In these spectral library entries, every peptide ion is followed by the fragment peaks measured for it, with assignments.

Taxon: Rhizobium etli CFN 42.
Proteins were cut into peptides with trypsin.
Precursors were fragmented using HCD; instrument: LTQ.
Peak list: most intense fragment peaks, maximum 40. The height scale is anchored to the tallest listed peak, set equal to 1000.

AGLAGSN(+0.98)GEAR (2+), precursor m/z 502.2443
129.066,29 [b2]
143.118,45 [int GL-CO]
157.134,47 [int LA-CO]
171.113,32 [int GL]
175.119,56 [y1]
178.266,49
181.061,37
185.129,53 [int LA]
197.129,86
216.098,134 [int AGS]
242.150,428 [b3]
246.157,100 [y2]
268.166,37
272.071,29
285.193,95 [a4]
303.178,38
308.638,25 [y6-H2O++]
313.188,81 [b4]
317.643,24 [y6++]
342.214,49
372.668,57 [y8-H2O++]
418.205,23
432.221,218 [y4]
438.215,26 [y9++]
489.278,32
493.240,39 [parent-H2O++]
493.746,148
529.239,25 [y5-H2O]
547.248,271 [y5]
617.338,44
634.280,214 [y6]
673.291,51 [y7-H2O]
676.291,122
691.302,1000 [y7]
716.405,47
744.328,47 [y8-H2O]
762.339,784 [y8]
789.375,235
875.424,27 [y9]
900.406,30
Probability correct: 99%

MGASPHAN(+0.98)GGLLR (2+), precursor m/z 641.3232
110.072,305 [Imm-H]
129.111,136
175.120,216 [y1]
178.265,309
189.070,121 [b2]
200.140,77
223.156,565
235.120,138 [int PH]
251.151,704
260.107,177 [b3]
329.129,84 [b4-H2O]
338.184,73
343.225,87
347.139,109 [b4]
369.200,462
419.731,392 [y8++]
459.251,79
468.258,638 [y9++]
511.773,120 [y10++]
515.331,227 [y5]
575.803,184 [y12++]
630.359,192 [y6]
631.824,128
632.319,278 [parent-H2O++]
701.396,395 [y7]
702.333,133
767.315,72 [b8]
781.418,72
830.393,119
838.455,203 [y8]
852.352,75
853.356,164
875.389,99
912.458,89
935.508,692 [y9]
943.476,145
1022.542,109 [y10]
1030.509,1000
1053.628,125
1143.593,214
Probability correct: 99%